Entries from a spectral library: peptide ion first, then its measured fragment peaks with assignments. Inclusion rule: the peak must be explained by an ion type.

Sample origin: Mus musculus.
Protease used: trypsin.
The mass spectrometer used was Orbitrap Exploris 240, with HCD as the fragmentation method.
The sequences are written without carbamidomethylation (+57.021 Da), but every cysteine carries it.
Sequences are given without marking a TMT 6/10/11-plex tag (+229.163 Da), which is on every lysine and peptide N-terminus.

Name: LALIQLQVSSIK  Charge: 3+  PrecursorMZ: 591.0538
187.107	56	internal VS
214.155	37	internal IQ-CO
230.170	428	intact tag
242.150	181	internal IQ
343.254	60	b1
376.275	999	y1
414.291	175	b2
489.360	722	y2
527.375	849	b3
576.391	240	y3
612.465	50	a4
640.459	620	b4
663.423	594	y4
740.523	58	a5
762.491	254	y5
768.518	727	b5
873.521	50	y6-NH3
881.600	163	b6
890.550	49	y6
1009.654	43	b7
Estimated probability: 99%

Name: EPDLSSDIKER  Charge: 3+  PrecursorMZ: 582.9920
112.087	74	Imm-R-NH3
158.092	68	y1-NH3
175.119	664	y1
213.087	149	internal PD
230.170	733	intact tag
359.212	609	b1
387.755	854	y4^2+
532.300	61	y7^2+
571.292	776	b3
576.989	177	precursor-H2O^3+
588.842	859	y8^2+
615.261	61	internal PDLSSD
644.392	127	y3-NH3
646.354	60	y9^2+
684.375	180	b4
685.874	64	y10-H2O^2+
694.881	999	y10^2+
722.408	120	b9^2+
753.397	52	b5-H2O
771.409	78	b5
774.502	82	y4
786.924	174	b10^2+
872.501	54	y5-NH3
959.535	56	y6-NH3
973.466	431	b7
976.565	56	y6
1063.592	119	y7
1176.678	62	y8
1388.751	66	y10
Estimated probability: 99%

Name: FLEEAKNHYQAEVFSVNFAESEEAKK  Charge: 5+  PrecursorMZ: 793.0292
110.071	293	Imm-H
120.081	435	Imm-F
136.076	188	Imm-Y
230.170	265	intact tag
234.123	100	internal NF-CO
235.107	87	internal FS
262.118	76	internal NF
376.275	249	y1
402.788	119	y3^2+
467.310	132	y4^2+
476.606	245	b8^3+
530.961	230	b9^3+
531.831	108	y5^2+
573.647	593	b10^3+
575.348	405	y6^2+
588.855	142	b6^2+
597.326	426	b11^3+
630.864	95	y7-H2O^2+
639.869	502	y7^2+
640.337	999	b12^3+
645.876	412	b7^2+
673.363	451	b13^3+
675.387	805	y8^2+
714.405	495	b8^2+
722.384	66	b14^3+
722.719	105	b14^3+ 13C
748.409	83	b4
748.921	470	y9^2+
751.396	67	b15^3+
795.937	236	b9^2+
797.432	135	y10-NH3^2+
804.570	69	y3
805.943	628	y10^2+
855.477	175	y11^2+
859.967	170	b10^2+
890.480	67	y12-NH3^2+
895.485	140	b11^2+
898.993	259	y12^2+
960.007	430	b12^2+
964.015	74	y13-NH3^2+
972.527	215	y13^2+
1009.541	198	b13^2+
1083.074	85	b14^2+
1117.584	120	b15-H2O^2+
1149.688	102	y6
1278.732	68	y7
1349.772	73	y8
Estimated probability: 99%

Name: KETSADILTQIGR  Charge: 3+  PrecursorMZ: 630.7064
158.092	85	y1-NH3
175.119	311	y1
230.170	999	intact tag
545.811	605	b6^2+
574.330	96	y5
602.350	184	b7^2+
658.894	122	b8^2+
687.415	128	y6
700.414	87	b9-H2O^2+
709.413	102	b9^2+
800.498	164	y7
1174.642	88	y11
Estimated probability: 99%